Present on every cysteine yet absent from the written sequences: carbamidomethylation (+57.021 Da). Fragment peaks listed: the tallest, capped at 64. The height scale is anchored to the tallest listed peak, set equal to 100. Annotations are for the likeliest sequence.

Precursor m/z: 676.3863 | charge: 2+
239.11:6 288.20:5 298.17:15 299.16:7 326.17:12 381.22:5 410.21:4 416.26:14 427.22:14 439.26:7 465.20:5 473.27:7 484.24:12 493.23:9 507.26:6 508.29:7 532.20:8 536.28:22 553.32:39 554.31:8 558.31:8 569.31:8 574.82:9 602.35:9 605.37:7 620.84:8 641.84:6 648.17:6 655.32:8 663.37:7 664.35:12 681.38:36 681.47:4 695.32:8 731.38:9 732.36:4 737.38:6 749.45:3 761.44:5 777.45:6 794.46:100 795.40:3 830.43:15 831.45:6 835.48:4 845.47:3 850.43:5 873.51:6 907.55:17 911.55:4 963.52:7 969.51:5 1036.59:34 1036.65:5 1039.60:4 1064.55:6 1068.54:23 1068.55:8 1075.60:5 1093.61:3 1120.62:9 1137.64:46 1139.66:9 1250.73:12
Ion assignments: 288.20 (y2 +IR) | 416.26 (y3 +Q) | 553.32 (y4 +H) | 681.38 (y5 +Q) | 794.46 (y6 +L) | 907.55 (y7 +I) | 1036.59 (y8 +E) | 1137.64 (y9 +T) | 569.31 (y9++) | 1250.73 (y10 +L) | 558.31 (b5) | 1064.55 (b9) | 536.28 (y4-NH3) | 664.35 (y5-NH3) | 777.45 (y6-NH3) | 1120.62 (y9-NH3) | 298.17 (b3-H2O) | 427.22 (b4-H2O)
Possible peptides: {"TLTEILQHQIR": "high"}
PTMs: none | Molecular formula: C59H102N18O18 | Theoretical neutral mass: 1350.7619 Da | Precursor mass error: -2.9 ppm | Matched intensity: 56% | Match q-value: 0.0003 | Measured neutral mass: 1350.758 Da | Residues whose order the peaks leave open: I10-R11

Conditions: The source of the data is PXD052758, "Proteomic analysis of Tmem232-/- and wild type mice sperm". Organism of origin: Mus musculus. Protease: trypsin. The peptides were measured on timsTOF Pro. Where isotope peaks gave a fragment's charge, it was converted to its singly charged m/z.